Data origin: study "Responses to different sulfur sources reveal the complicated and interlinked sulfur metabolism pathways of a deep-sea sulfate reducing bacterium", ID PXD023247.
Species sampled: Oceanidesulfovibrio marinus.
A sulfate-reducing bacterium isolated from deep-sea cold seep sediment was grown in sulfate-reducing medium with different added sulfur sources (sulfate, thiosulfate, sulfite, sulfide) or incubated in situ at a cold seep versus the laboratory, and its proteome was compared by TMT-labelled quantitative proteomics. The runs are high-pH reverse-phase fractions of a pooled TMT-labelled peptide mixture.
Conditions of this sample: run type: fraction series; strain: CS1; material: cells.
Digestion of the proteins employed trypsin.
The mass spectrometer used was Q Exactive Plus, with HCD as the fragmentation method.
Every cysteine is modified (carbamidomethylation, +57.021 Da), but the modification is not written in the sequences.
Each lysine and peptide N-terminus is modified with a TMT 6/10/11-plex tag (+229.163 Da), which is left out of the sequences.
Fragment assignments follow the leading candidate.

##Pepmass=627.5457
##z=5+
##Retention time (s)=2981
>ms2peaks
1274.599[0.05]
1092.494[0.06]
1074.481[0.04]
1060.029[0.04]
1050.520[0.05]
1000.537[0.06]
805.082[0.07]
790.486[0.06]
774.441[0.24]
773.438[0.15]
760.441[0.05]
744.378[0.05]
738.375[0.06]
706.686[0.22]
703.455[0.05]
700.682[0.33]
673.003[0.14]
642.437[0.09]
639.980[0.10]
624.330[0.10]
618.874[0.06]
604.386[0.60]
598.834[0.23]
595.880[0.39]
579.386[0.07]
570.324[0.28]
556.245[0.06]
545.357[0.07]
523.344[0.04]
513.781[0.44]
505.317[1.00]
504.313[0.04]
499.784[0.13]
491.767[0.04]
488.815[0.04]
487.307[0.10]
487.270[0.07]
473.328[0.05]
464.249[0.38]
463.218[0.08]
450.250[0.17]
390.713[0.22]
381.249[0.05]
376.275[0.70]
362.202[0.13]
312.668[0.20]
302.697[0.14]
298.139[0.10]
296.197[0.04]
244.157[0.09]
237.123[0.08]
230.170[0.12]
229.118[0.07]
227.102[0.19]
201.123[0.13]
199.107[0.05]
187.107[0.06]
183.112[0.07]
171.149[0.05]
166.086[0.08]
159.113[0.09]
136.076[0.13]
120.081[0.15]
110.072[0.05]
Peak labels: y1 +K 376.275, y2 +E 505.317, y3 +V 604.386, y3^2 302.697, y4 +V 703.455, y5 +S 790.486, b3 +AAD 487.270, b4 +H 624.330, b4^2 312.668, b5^2 +V 362.202, b6^2 +G 390.713, b7^2 +F 464.249, b8^2 +V 513.781, b9^2 +L 570.324, b10^2 +G 598.834, b16^3 639.980, b17^3 +V 673.003, b18^3 +T 706.686, b19^3 +L 744.378, y2-18 487.307, y2-18^2 244.157, b18-18^2 1050.520, SV-28 internal 159.113, VT-18 internal 183.112, SV internal 187.107, PE-28 internal 199.107, VT internal 201.123, PE internal 227.102, VE internal 229.118, immonium H 110.072, immonium F 120.081, whole tag 230.170
Putative peptide: AADHVGFVLGPEQDHDVTLLSVVEK (confidence 99%)
Modifications: only the fixed ones
Calculated monoisotopic mass: 3132.6861 Da
Cleavages seen: 17 of 24
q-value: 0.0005
Source protein: Universal stress protein (DQK91_04860, A0A6P1ZK66)
Position in protein: 155-179